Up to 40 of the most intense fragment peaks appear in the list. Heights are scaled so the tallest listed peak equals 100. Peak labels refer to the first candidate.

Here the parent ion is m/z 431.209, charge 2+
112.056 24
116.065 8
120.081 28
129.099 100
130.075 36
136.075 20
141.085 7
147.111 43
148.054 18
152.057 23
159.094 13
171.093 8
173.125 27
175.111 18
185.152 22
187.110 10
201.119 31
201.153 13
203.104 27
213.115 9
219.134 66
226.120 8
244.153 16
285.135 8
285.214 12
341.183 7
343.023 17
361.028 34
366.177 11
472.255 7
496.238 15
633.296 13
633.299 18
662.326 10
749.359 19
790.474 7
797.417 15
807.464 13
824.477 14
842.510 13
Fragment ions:
147.111 y1+ +K
496.238 y4+ +FSD
633.299 y5+ +H
366.177 b3+ +DLH
120.081 immonium F
Putative peptide: DLHFSDK (0.90)
Elemental formula: C38H56N10O13 | Calculated mass: 860.4028 Da | Measured neutral mass: 860.403 Da | Order not fixed by the main ion series: D1-L2, F4-D6

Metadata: Peptides were produced with trypsin as the protease.